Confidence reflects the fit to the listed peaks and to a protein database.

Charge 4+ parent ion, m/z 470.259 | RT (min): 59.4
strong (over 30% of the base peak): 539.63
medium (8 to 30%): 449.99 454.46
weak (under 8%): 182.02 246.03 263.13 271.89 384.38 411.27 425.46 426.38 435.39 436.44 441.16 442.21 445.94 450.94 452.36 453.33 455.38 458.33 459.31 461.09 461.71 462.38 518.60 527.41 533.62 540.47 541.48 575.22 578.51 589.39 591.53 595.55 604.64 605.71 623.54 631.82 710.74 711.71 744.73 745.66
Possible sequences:
- DM[+15.9949]PVGTIIHNIELKPGK, 0.99
Formula: C83H140N22O25S | Share of listed intensity explained: 54% | Cleavages seen: 3 of 16 | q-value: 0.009 | From protein: Large ribosomal subunit protein uL2 (rplB, Q18CG3) | Protein positions: 134-150 | Protein's organism: Clostridioides difficile | Precursor neutral mass: 1877.007 Da | Order not shown by the fragments: D1-M2, P3-V4, G5-H9, N10-K17
Annotated peaks: 539.63 [y15^3], 449.99 [y8^2], 710.74 [y13^2], 263.13 [b2], 459.31 [b4]

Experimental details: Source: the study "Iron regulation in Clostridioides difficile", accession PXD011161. Species sampled: Clostridioides difficile 050-P50-2011. The protease here was trypsin. MS/MS on LTQ Orbitrap Elite, fragmentation by CID. The fragment scans are low resolution (about ±0.5 m/z).